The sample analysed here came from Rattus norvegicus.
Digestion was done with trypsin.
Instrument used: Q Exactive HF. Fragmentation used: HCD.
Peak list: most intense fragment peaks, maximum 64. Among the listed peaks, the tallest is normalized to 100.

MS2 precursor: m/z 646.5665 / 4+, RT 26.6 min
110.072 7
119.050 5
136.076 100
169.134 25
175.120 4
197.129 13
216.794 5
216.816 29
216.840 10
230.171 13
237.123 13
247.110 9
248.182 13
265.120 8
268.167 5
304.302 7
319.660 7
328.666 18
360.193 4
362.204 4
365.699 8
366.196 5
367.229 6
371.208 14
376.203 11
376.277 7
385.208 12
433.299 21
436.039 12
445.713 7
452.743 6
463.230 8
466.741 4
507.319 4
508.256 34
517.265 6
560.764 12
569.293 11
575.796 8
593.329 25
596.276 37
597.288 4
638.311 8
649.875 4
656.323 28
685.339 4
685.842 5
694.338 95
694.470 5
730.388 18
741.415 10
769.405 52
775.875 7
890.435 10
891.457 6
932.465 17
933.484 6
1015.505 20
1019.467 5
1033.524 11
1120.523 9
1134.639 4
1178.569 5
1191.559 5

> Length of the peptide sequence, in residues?
It contains 18 residues.

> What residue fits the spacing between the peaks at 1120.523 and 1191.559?
Measured gap 71.036 versus residue mass 71.037: a match to alanine (A).

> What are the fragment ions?
136.076 [Y immonium]; 694.338 [y10^2]; 769.405 [b5]; 596.276 [y8^2]; 508.256 [b7-H2O^2]; 656.323 [b4]; 593.329 [y3]; 169.134 [int PV-CO]; 433.299 [y2]; 1015.505 [b7-H2O]; 730.388 [y4]; 328.666 [b4^2]; 932.465 [b6]; 237.123 [int YT-CO]; 197.129 [int PV]; 230.171 [whole tag]; 560.764 [y7^2]; 385.208 [b5^2]; 376.203 [b5-H2O^2]; 569.293 [b3]; 1033.524 [b7]; 741.415 [a5]; 890.435 [y5]; 247.110 [int YT-H2O]; 1120.523 [y7]; 463.230 [y10^3]; 265.120 [int YT]; 365.699 [y4^2]; 638.311 [b4-H2O]; 445.713 [y5^2]; 319.660 [b4-H2O^2]; 775.875 [y11^2]; 376.277 [y1]; 110.072 [H immonium]; 367.229 [b1]; 517.265 [b7^2]; 1019.467 [y6]; 1178.569 [b8-H2O]; 1191.559 [y8]; 268.167 [int PVA]; 685.842 [y10-H2O^2 isotope]; 360.193 [int YPV]; 466.741 [b6^2]; 685.339 [y10-H2O^2]

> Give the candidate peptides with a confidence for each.
(tmt)-HSDSLYTYPVATEC(cam)HC(cam)GK(tmt)
Assignment confidence: 99%

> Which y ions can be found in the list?
y1, y2, y3, y4, y5, y6, y7, y8, y10 and y11.

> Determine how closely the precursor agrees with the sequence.
Using the theoretical m/z of 646.5648, one obtains an error of +2.7 ppm.